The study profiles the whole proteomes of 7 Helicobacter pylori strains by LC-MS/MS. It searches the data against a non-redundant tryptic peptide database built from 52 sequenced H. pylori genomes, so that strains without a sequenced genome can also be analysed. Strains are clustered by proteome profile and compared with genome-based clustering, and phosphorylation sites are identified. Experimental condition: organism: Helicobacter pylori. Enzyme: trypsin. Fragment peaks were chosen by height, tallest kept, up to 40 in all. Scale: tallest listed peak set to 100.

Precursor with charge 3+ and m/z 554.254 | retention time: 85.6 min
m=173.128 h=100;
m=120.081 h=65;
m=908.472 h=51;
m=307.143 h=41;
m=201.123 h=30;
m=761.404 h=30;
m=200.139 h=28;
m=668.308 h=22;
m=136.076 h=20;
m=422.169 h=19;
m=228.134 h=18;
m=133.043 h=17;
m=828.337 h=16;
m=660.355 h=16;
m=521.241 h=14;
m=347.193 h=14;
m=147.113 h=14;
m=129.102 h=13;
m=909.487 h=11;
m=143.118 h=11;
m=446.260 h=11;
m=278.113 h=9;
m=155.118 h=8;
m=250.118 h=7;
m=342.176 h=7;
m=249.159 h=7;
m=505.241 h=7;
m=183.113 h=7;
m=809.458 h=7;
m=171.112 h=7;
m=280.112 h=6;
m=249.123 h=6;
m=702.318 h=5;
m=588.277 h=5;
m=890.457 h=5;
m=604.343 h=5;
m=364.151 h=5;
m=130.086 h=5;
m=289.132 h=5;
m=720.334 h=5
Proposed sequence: NINYTNIC(cam)FVDC(cam)K
Match confidence: 99%
Elemental formula: C71H109N19O23S2
Cleavages seen: 10 of 12
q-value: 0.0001
Neutral mass: 1659.740 Da
Stretches of unproven order: N1-I2, T5-N6
Identified fragments:
y1 147.113
y2 307.143
y3 422.169
y4 521.241
y5 668.308
y6 828.337
b2 228.134
b3 342.176
b4 505.241
b6 720.334
y1-H2O 129.102
y1-NH3 130.086
y2-H2O 289.132
b5-H2O 588.277
b6-H2O 702.318
a2 200.139
int(NY-CO) 250.118
int(NY) 278.113
imm. F 120.081
imm. C(cam) 133.043
imm. Y 136.076
Probable second peptide in the scan: SLFTDVVAEK, 2+, precursor 554.80. Ions: b2 201.123, y3 347.193, y4 446.260, y6 660.355, y7 761.404, y8 908.472